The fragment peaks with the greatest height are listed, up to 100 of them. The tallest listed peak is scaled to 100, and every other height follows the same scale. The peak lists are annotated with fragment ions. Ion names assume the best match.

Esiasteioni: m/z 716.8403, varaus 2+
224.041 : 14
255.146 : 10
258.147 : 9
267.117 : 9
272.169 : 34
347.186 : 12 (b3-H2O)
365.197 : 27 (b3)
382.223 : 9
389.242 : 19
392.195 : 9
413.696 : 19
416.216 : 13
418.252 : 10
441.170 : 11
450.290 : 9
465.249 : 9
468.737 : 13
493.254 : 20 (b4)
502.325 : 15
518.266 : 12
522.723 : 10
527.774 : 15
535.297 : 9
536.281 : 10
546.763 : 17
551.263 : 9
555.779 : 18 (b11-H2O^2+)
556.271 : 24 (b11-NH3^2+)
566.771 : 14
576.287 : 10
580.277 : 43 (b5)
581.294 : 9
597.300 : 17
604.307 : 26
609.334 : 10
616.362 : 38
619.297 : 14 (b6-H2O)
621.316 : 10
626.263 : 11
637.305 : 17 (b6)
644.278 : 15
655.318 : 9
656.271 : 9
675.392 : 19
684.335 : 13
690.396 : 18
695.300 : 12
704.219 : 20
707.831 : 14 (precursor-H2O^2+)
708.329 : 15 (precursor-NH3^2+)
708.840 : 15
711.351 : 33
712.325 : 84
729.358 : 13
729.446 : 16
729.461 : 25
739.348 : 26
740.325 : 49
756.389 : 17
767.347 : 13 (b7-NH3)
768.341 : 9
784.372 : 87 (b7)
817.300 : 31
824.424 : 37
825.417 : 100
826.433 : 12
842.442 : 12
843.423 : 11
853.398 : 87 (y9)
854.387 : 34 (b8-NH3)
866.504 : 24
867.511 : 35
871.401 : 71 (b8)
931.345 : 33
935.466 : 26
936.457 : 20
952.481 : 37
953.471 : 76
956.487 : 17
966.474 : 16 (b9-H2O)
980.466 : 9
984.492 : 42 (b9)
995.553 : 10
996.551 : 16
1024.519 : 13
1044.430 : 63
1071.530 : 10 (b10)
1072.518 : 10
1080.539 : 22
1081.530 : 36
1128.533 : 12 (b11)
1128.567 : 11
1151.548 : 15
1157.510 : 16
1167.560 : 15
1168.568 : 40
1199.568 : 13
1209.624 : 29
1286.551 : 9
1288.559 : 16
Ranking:
#1 NLHQSGFSLSGSQA (99%)
PTMs: none | Elemental formula: C60H93N19O22 | Theoretical neutral mass: 1431.6743 Da | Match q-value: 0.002 | Taxon: Homo sapiens | Stretches of unproven order: N1-H3, S12-A14

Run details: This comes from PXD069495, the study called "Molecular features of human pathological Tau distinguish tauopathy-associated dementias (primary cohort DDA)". The origin of the sample is Homo sapiens. Peptides were generated by digestion with trypsin. Instrument of acquisition: timsTOF Pro.